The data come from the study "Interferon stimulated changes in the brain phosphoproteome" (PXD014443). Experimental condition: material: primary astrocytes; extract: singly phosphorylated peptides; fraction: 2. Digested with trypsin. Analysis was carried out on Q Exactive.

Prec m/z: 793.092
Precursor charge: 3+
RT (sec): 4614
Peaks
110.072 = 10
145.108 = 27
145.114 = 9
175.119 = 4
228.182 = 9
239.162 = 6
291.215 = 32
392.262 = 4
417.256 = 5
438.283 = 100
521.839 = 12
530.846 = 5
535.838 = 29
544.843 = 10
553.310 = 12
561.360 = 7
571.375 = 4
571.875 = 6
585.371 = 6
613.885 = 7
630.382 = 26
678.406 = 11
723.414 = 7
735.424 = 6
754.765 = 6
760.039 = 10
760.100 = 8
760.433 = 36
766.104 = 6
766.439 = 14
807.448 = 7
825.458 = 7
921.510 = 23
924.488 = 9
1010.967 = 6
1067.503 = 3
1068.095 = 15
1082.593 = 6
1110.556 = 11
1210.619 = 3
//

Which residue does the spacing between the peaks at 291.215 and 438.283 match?
Gap 147.068: phenylalanine (F), residue mass 147.068.

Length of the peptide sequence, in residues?
18 residues long.

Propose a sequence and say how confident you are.
- (itraq4)-GSK(itraq4)S(ph)PAK(itraq4)VGEGGSGIDFK(itraq4) | confident, 98%

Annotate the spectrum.
145.108: cleaved tag, 291.215: y1, 438.283: y2, 535.838: b7-H3PO4²⁺, 553.310: y3, 561.360: b3, 585.371: b8-H3PO4²⁺, 613.885: b9-H3PO4²⁺, 630.382: b4-H3PO4, 678.406: b10-H3PO4²⁺, 723.414: y5, 735.424: b12-H3PO4²⁺, 760.433: prec-H3PO4³⁺, 807.448: b14-H3PO4²⁺, 825.458: y14²⁺, 921.510: b16-H3PO4²⁺, 924.488: y8, 1110.556: y10

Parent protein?
E3 ubiquitin-protein ligase HUWE1 (Huwe1, Q7TMY8), residues 3554 to 3571.

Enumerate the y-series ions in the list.
y1, y2, y3, y5, y8, y10 and y14.